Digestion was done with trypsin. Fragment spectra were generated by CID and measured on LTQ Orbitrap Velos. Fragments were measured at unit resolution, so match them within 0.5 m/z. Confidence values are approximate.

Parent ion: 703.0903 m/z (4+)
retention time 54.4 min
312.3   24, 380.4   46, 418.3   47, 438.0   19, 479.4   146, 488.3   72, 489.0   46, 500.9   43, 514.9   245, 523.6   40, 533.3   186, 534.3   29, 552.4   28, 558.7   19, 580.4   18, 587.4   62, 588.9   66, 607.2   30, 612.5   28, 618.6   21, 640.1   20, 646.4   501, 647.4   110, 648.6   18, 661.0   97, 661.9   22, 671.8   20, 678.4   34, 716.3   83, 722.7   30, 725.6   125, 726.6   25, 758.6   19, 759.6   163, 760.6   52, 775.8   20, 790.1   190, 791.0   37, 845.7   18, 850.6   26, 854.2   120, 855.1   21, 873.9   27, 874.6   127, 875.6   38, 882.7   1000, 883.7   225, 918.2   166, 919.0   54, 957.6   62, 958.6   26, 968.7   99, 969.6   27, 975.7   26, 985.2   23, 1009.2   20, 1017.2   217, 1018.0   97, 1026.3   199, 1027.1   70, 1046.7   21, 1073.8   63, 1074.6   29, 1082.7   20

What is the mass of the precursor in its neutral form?
The calculation (m/z − 1.00728) × 4 returns 2808.332 Da.

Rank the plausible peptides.
(itraq8)-LDILDTAGQEEFGAM(ox)REQYM(ox)R
Confidence in the match: very strong, 99%
Runners-up: none found

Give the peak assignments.
y14^2 882.7
b3 646.4
y17-H2O^2 1017.2
y17^2 or b16-NH3^2 1026.3
y12^2 790.1
b2 533.3
y15^2 918.2
b4 759.6
b5 874.6
y11^2 725.6
y13^2 854.2
b3 M+1 647.4
y16^2 968.7
y10^2 661.0
y11-H2O^2 or y18-H2O^3 716.3
b6-H2O 957.6
b4 M+1 760.6
b1 418.3
b5 M+1 875.6
b2 M+1 534.3
b6-H2O M+1 958.6
b6 975.7
b7 1046.7

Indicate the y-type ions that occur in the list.
y10, y11, y12, y13, y14, y15 and y16.

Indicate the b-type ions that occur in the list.
b1, b2, b3, b4, b5, b6 and b7.

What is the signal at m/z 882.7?
m/z 882.7 is labelled y14^2, which refers to the last 14 residues (GQEEFGAMREQYMR), charge 2+.

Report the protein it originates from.
Ras-related protein R-Ras (Rras, D3Z8L7, Rattus norvegicus), residues 79 to 99; the same sequence is also encoded elsewhere (other genes: 1).